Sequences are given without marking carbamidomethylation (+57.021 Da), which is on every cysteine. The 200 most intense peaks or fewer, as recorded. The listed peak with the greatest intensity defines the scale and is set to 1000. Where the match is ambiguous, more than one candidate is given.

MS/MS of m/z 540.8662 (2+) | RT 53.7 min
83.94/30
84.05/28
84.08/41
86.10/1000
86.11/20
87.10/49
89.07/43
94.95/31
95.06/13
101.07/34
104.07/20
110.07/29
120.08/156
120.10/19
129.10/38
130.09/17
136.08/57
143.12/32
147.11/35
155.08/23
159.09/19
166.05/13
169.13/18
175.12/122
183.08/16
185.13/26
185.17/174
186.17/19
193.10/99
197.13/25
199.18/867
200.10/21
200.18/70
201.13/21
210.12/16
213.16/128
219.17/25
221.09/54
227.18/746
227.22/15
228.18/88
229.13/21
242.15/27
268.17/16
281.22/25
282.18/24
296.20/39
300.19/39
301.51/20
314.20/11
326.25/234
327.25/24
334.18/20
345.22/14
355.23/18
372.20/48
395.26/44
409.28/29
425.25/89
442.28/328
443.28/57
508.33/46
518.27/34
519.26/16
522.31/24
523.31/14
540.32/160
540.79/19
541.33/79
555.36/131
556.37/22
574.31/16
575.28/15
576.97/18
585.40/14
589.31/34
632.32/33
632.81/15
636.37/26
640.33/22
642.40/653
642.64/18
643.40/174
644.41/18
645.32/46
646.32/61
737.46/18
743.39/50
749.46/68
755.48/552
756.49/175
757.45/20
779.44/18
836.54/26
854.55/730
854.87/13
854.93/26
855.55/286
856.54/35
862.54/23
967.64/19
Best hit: LIVLSLPVAR (99%)
Formula: C51H93N13O12
Theoretical neutral mass: 1079.7067 Da
Precursor error: +10.3 ppm
Matched intensity: 75%
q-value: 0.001
Species: Homo sapiens
Measured neutral mass: 1079.718 Da
Termini: one end was not made by the enzyme
Labelled peaks:
86.10  imm L/I
87.10  imm L/I 13C
175.12  y1
185.17  IV-28 internal
186.17  IV-28 internal 13C
199.18  a2
200.18  a2 13C
201.13  LS internal
213.16  IV internal
227.18  b2
228.18  b2 13C
229.13  y2-17
268.17  PVA internal
300.19  VLS internal
326.25  b3
327.25  b3 13C
345.22  y3
425.25  y4-17
442.28  y4
443.28  y4 13C
555.36  y5
642.40  y6
643.40  y6 13C
755.48  y7
756.49  y7 13C
836.54  y8-18
854.55  y8
855.55  y8 13C
967.64  y9

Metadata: Organism(s): Homo sapiens. Sample details: material: kidney biopsy, formalin-fixed paraffin-embedded; clinical group: focal segmental glomerulosclerosis (children). Enzyme used for proteolysis: trypsin. Acquisition: HCD on Q Exactive HF.